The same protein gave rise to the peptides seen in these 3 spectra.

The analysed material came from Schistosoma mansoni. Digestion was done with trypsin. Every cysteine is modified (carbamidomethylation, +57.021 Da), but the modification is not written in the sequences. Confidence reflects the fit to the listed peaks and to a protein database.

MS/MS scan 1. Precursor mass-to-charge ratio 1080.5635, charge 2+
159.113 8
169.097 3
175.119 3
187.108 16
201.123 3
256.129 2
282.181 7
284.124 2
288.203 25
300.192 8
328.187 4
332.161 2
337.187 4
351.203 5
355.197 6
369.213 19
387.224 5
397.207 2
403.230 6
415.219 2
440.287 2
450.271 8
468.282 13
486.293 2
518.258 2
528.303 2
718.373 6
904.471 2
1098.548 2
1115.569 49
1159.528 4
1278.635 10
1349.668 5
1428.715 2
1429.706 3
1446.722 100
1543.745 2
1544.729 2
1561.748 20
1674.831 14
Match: SVLSVIDPAYPNSVSLDDIR
Chance of being right: 99%
Fragment ions:
m/z 175.119: y1
m/z 288.203: y2
m/z 403.230: y3
m/z 518.258: y4
m/z 718.373: y6
m/z 904.471: y8
m/z 1115.569: y10
m/z 1278.635: y11
m/z 1349.668: y12
m/z 1446.722: y13
m/z 1561.748: y14
m/z 1674.831: y15
m/z 187.108: b2
m/z 300.192: b3
m/z 387.224: b4
m/z 486.293: b5
m/z 1098.548: y10-NH3
m/z 1428.715: y13-H2O
m/z 1429.706: y13-NH3
m/z 1543.745: y14-H2O
m/z 1544.729: y14-NH3
m/z 169.097: b2-H2O
m/z 282.181: b3-H2O
m/z 369.213: b4-H2O
m/z 468.282: b5-H2O
m/z 159.113: a2
m/z 201.123: internal-LS
m/z 284.124: internal-DPA
m/z 328.187: internal-VID
m/z 332.161: internal-PAY
m/z 397.207: internal-IDPA
m/z 415.219: internal-SVID

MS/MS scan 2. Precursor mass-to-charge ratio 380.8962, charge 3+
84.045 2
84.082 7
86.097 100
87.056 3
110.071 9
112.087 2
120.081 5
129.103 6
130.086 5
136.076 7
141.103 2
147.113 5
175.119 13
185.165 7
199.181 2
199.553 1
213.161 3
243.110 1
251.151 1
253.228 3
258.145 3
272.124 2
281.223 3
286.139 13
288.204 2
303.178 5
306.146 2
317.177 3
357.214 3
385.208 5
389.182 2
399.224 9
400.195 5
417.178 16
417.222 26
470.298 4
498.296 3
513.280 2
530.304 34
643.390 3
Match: LVDGLILNQR
Chance of being right: 99%
Fragment ions:
m/z 175.119: y1
m/z 303.178: y2
m/z 417.222: y3
m/z 530.304: y4
m/z 643.390: y5
m/z 213.161: b2
m/z 385.208: b4
m/z 498.296: b5
m/z 400.195: y3-NH3
m/z 513.280: y4-NH3
m/z 185.165: a2
m/z 357.214: a4
m/z 470.298: a5
m/z 243.110: internal-NQ
m/z 272.124: internal-VDG
m/z 286.139: internal-DGL
m/z 399.224: internal-DGLI
m/z 84.045: imm(Q-NH3)
m/z 86.097: imm(L/I)
m/z 87.056: imm(N)
m/z 112.087: imm(R-NH3)

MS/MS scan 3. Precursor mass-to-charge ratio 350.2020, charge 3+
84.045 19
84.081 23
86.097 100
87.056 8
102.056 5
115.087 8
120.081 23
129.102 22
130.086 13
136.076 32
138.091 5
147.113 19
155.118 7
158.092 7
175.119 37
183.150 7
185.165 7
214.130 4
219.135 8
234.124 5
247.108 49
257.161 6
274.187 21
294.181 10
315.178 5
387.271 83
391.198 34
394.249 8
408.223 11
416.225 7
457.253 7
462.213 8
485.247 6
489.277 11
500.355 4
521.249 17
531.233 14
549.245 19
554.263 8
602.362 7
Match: GRTM(+15.99)SILVR
Chance of being right: 99%
Fragment ions:
m/z 175.119: y1
m/z 274.187: y2
m/z 387.271: y3
m/z 500.355: y4
m/z 214.130: b2
m/z 315.178: b3
m/z 158.092: b3++
m/z 462.213: b4
m/z 549.245: b5
m/z 257.161: y2-NH3
m/z 485.247: b5-CH4SO
m/z 531.233: b5-H2O
m/z 521.249: a5
m/z 86.097: imm(L/I)

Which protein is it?
T-complex protein 1 subunit delta (G4VHD9).

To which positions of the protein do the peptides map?
SVLSVIDPAYPNSVSLDDIR (188-207), LVDGLILNQR (221-230), GRTMSILVR (380-388).

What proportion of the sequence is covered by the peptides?
39 of its 538 residues (7%).